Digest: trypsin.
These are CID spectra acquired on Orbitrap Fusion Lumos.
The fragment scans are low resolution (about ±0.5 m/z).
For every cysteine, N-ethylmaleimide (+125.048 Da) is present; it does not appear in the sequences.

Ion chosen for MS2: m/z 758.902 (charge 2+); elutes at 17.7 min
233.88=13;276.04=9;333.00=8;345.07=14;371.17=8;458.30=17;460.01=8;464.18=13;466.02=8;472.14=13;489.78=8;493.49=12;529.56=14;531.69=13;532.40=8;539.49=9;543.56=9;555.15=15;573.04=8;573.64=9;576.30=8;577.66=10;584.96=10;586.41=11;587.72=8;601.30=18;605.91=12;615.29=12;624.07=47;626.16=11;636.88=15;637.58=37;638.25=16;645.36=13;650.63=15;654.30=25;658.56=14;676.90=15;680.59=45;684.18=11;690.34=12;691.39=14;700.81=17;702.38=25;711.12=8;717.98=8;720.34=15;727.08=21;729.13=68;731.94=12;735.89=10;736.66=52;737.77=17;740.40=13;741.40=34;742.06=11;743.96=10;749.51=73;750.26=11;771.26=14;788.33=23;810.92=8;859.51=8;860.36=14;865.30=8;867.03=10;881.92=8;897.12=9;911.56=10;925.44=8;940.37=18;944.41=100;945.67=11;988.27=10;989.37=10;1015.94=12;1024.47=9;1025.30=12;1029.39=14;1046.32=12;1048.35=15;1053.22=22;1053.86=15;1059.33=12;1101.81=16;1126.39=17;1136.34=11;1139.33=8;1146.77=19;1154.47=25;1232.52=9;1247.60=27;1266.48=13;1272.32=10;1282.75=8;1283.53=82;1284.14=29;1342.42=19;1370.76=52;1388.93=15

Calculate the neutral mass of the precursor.
1515.789 Da; that is (m/z − 1.00728) times 2.

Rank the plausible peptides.
GVITSDRPNLTESK
Estimated confidence: very strong

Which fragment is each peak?
944.41 = y8; 1283.53 = b12; 749.51 = prec-H2O++; 729.13 = b7; 1370.76 = b13; 624.07 = y11++; 680.59 = y12++; 1247.60 = y11; 1154.47 = b11; 788.33 = y7; 940.37 = b9; 458.30 = b5; 555.15 = b6-H2O; 345.07 = y3-H2O; 691.39 = y6; 464.18 = y4; 1266.48 = b12-NH3; 233.88 = y2; 1059.33 = y9; 573.04 = b6; 371.17 = b4